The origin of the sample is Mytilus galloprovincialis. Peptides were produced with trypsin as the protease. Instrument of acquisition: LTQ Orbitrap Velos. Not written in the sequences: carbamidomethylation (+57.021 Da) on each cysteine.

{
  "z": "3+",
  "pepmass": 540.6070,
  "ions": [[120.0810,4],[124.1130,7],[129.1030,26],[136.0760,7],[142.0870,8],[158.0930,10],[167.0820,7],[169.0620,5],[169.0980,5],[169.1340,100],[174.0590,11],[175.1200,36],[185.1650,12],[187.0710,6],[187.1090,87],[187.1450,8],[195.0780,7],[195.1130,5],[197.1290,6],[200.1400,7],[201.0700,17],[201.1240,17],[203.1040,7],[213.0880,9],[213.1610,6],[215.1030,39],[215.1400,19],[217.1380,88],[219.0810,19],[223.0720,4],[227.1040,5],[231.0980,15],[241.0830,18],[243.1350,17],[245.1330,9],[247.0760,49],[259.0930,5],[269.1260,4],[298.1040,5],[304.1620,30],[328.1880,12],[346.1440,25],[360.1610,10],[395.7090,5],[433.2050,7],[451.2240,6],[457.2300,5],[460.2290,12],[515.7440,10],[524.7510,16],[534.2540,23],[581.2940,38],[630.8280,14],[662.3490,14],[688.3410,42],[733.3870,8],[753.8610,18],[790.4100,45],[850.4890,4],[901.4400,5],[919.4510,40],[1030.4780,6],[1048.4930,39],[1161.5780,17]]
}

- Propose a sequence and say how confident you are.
  IMDVLEEGAKTEER (99%)

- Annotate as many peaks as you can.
  - 158.0930: y1-NH3
- 169.0620: int(EG-H2O)
- 175.1200: y1
- 185.1650: int(VL-CO)
- 187.0710: int(EG)
- 187.1090: int(DV-CO)
- 200.1400: int(AK)
- 203.1040: int(TE-CO)
- 213.0880: int(TE-H2O)
- 213.1610: int(VL)
- 215.1030: int(DV)
- 215.1400: int(LE-CO)
- 217.1380: a2
- 219.0810: int(MD-CO)
- 231.0980: int(TE)
- 241.0830: int(EE-H2O)
- 243.1350: int(LE)
- 245.1330: b2
- 247.0760: int(MD)
- 259.0930: int(EE)
- 304.1620: y2
- 328.1880: int(DVL)
- 346.1440: int(MDV)
- 360.1610: b3
- 395.7090: y7++
- 433.2050: y3
- 451.2240: y8-H2O++
- 457.2300: int(DVLE)
- 460.2290: y8++
- 515.7440: y9-H2O++
- 524.7510: y9++
- 534.2540: y4
- 581.2940: y10++
- 630.8280: y11++
- 662.3490: y5
- 688.3410: y12++
- 733.3870: y6
- 753.8610: y13++
- 790.4100: y7
- 901.4400: y8-H2O
- 919.4510: y8
- 1030.4780: y9-H2O
- 1048.4930: y9
- 1161.5780: y10